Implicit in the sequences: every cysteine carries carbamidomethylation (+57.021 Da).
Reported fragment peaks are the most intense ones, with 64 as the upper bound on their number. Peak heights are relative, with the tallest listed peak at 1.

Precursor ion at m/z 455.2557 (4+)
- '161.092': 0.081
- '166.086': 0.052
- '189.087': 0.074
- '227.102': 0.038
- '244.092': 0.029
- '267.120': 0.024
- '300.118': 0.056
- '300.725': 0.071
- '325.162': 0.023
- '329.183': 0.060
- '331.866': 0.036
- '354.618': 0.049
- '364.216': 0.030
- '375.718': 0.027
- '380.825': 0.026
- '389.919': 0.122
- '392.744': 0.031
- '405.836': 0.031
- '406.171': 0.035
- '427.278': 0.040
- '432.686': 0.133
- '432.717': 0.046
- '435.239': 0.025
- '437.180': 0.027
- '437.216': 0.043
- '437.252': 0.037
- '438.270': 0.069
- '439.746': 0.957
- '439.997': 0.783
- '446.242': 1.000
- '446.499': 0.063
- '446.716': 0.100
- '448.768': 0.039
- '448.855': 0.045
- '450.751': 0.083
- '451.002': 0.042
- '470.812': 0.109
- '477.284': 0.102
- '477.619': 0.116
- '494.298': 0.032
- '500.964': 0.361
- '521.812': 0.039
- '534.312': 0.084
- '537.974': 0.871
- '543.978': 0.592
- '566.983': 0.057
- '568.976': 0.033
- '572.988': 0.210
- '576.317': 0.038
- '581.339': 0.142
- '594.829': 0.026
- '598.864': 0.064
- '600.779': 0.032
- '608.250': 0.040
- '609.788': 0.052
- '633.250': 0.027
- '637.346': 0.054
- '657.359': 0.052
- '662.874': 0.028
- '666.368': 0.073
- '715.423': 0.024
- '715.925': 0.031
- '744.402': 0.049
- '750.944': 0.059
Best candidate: TSEAFDNIPKDVLKKL
P(correct): 90%
PTMs: none
Chemical formula: C82H136N20O26
Calculated monoisotopic mass: 1816.9935 Da
Mass error: +0.1 ppm
Bond coverage: 7 of 15
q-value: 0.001
Measured neutral mass: 1816.994 Da
Residues the ladder does not order: F5-D6, N7-I8, P9-D11, V12-L16
Peak identities:
y5²⁺ 300.725
y8²⁺ +PKD 470.812
y10³⁺ +NI 389.919
y12²⁺ +FD 715.423
y12³⁺ 477.284
y13²⁺ +A 750.944
y13³⁺ 500.964
y14³⁺ +E 543.978
y15³⁺ +S 572.988
b2 +TS 189.087
b11²⁺ 609.788
b3-H2O 300.118
b6-H2O 633.250
b11-H2O²⁺ 600.779
a2 161.092
precursor-H2O⁴⁺ 450.751
precursor-NH3⁴⁺ 451.002
y12³⁺ iso1 477.619
y12²⁺ iso1 715.925

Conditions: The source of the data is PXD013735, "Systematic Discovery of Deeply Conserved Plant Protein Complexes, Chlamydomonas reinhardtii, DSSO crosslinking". Origin (species): Chlamydomonas reinhardtii. Co-fractionation and crosslinking mass spectrometry to discover conserved protein complexes in Chlamydomonas reinhardtii. A native cell extract was separated by size exclusion chromatography. Each fraction was crosslinked with DSSO and digested with trypsin or chymotrypsin, and each digest was run twice. Digestion was done with chymotrypsin. Instrument: Orbitrap Fusion Lumos (fragmentation by CID).